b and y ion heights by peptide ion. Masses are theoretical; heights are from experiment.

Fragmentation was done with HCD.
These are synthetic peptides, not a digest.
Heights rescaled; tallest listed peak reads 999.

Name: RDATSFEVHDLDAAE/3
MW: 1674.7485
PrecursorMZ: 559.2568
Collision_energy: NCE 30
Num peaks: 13
148.060 619 y1+
219.098 130 y2+
522.249 100 b9++
531.252 30 b5+
579.762 380 b10++
636.304 120 b11++
678.321 20 b6+
693.818 999 b12++
729.336 579 b13++
764.855 130 b14++
807.363 70 b7+
906.432 90 b8+
1043.490 10 b9+

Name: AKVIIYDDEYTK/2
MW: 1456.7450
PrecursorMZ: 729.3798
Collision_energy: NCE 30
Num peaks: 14
200.139 999 b2+
248.160 90 y2+
299.208 549 b3+
411.224 180 y3+
412.292 370 b4+
525.376 140 b5+
540.266 150 y4+
655.293 140 y5+
693.861 100 y11++
770.320 220 y6+
933.384 779 y7+
1046.468 909 y8+
1159.552 959 y9+
1258.620 699 y10+

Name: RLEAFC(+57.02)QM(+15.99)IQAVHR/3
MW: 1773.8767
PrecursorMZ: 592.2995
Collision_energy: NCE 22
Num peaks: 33
175.119 241 y1+
241.645 34 y4++
270.192 17 b2+
305.675 103 y5++
309.174 34 b5++
312.178 310 y2+
362.217 103 y6++
389.189 155 b6++
399.235 52 b3+
411.246 207 y3+
435.734 138 y7++
453.219 207 b7++
470.272 103 b4+
482.283 396 y4+
499.764 103 y8++
526.736 999 b8++
579.779 121 y9++
610.342 879 y5+
617.341 344 b5+
647.308 155 b10++
653.313 34 y10++
682.826 293 b11++
688.832 52 y11++
723.426 379 y6+
732.360 52 b12++
777.371 121 b6+
800.890 172 b13++
809.895 52 y13++
870.461 121 y7+
905.430 172 b7+
998.520 52 y8+
1052.465 155 b8+
1165.549 86 b9+

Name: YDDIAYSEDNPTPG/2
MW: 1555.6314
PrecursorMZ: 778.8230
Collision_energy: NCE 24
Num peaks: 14
173.092 999 y2+
279.098 20 b2+
371.193 50 y4+
394.124 160 b3+
507.209 60 b4+
578.246 110 b5+
729.305 20 y7+
741.309 100 b6+
816.337 110 y8+
979.400 30 y9+
1050.438 30 y10+
1072.411 30 b9+
1186.453 120 b10+
1384.554 140 b12+